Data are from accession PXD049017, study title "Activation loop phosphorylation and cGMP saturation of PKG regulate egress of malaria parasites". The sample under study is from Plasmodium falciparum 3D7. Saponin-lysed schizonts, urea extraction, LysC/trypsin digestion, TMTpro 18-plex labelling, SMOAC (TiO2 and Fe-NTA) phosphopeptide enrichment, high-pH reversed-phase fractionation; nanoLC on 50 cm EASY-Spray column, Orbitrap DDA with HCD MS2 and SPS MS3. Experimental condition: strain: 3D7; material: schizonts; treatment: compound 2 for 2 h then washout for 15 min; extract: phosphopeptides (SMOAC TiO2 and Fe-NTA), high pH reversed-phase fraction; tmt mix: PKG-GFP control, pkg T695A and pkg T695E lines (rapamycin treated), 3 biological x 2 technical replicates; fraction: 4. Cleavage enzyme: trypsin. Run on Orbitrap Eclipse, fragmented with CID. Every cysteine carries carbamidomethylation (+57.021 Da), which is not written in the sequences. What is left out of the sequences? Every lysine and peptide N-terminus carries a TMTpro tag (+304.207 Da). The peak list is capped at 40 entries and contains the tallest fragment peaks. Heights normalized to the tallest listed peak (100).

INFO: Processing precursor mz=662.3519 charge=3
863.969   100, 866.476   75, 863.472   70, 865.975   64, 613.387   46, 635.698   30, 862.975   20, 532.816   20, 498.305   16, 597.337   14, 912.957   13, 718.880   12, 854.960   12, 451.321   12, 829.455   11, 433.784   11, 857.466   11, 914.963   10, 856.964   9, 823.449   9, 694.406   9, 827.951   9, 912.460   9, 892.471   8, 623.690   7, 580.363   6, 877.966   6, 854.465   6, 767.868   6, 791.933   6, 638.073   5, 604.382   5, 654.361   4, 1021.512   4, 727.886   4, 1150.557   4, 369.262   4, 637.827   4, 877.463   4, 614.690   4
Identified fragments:
451.321,y1 +K
580.363,y2 +E
694.406,y3 +N
823.449,y4 +E
369.262,b1++ +K
433.784,b2++ +E
498.305,b3++ +E
767.868,b7++
892.471,y5-H3PO4
1021.512,y6-H3PO4
1150.557,y7-H3PO4
532.816,b4-H3PO4++
597.337,b5-H3PO4++
654.361,b6-H3PO4++
718.880,b7-H3PO4++
Rank 1: KEES(ph)ENEK, 99%
PTMs: phosphorylation on S4
Calculated monoisotopic mass: 1984.0336 Da
Matched intensity: 21%
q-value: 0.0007
Protein: Amino acid transporter, putative (PF3D7_1231400, Q8I5A6)
Location: 719-726
Protein's organism: Plasmodium falciparum